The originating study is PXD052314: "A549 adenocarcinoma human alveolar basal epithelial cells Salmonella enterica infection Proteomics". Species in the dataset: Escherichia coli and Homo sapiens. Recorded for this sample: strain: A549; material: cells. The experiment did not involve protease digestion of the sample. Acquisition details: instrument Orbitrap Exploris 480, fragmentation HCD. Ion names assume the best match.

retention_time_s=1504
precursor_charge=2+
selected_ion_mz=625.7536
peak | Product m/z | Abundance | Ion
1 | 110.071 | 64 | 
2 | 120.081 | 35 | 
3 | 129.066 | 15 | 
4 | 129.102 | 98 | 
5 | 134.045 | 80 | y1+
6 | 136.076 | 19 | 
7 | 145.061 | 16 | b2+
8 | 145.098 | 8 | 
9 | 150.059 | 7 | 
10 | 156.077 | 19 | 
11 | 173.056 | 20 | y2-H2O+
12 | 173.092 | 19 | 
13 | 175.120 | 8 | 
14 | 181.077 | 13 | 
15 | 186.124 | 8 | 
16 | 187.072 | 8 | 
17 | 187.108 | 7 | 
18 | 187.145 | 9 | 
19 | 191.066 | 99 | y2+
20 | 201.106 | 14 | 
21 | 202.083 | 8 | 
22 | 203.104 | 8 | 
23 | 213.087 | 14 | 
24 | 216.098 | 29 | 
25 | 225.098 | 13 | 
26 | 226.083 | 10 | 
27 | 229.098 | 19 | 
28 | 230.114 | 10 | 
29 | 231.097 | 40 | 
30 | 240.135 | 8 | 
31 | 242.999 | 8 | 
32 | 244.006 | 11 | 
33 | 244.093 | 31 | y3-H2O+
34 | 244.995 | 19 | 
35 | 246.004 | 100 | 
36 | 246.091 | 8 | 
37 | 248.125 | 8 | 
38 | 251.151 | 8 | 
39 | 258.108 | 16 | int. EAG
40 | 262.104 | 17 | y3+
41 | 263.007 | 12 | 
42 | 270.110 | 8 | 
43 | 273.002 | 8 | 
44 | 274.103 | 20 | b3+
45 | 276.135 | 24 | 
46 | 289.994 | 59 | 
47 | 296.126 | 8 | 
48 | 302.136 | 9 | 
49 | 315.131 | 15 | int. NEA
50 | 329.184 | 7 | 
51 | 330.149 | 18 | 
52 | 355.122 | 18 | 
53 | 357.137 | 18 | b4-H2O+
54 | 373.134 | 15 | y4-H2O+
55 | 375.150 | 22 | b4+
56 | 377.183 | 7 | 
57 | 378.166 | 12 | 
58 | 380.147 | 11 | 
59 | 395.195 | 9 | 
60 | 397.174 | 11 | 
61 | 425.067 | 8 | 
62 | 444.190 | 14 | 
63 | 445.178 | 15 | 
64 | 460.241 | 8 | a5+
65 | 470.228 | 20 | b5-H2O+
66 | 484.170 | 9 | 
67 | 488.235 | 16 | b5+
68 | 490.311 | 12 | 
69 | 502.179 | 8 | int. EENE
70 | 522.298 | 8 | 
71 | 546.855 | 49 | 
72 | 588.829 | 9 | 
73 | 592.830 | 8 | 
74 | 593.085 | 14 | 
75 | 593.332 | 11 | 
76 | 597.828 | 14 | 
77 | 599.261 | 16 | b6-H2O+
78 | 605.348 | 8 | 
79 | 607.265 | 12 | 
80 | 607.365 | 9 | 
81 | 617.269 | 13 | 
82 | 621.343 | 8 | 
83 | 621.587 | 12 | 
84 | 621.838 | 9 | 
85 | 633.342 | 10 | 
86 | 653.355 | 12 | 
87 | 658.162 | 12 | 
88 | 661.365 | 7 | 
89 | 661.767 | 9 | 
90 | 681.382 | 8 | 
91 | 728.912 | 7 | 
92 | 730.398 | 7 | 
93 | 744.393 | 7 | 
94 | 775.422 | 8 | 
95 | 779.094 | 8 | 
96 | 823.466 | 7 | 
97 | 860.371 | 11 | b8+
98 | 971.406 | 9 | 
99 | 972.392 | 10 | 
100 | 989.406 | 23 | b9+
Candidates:
* SGETLEENEAGD | 99%
Calculated mass: 1249.4946 Da | Precursor error: -1.6 ppm | Cleavages seen: 8 of 11 | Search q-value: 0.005 | Protein: Proliferation-associated protein 2G4 (PA2G4, Q9UQ80) | Protein positions: 383-394 | Observed mass: 1249.493 Da